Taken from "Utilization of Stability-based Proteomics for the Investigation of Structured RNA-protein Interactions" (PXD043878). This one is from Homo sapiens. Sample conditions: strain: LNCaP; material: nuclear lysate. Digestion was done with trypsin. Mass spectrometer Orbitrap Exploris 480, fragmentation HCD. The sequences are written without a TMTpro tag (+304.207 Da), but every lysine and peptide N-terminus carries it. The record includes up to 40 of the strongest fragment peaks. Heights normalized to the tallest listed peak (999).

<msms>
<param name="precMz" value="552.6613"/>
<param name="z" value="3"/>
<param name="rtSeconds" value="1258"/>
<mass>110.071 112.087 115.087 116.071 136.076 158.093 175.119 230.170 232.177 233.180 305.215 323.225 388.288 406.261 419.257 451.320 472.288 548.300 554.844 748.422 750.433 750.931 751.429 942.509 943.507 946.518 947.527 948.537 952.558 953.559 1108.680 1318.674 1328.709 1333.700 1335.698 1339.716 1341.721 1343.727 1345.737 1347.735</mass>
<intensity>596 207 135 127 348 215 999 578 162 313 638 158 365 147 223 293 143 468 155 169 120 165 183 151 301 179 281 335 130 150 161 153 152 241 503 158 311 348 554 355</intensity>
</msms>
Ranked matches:
1) NEPIKYQR (0.90)
Mods: only the fixed ones | Chemical formula: C62[13C]14H124N16[15N]4O20 | Theoretical neutral mass: 1654.9652 Da | Precursor error: -1.9 ppm | Protein: Probable ribosome biogenesis protein RLP24 (RSL24D1, Q9UHA3) | Residues: 76-83 | Residues whose order the peaks leave open: P3-Q7
Peaks accounted for: [(175.12, "y1"), (305.22, "tag ion"), (548.30, "b2"), (136.08, "imm Y"), (419.26, "b1"), (158.09, "y1-17"), (112.09, "imm R-17"), (1108.68, "y6"), (554.84, "y6^2+")]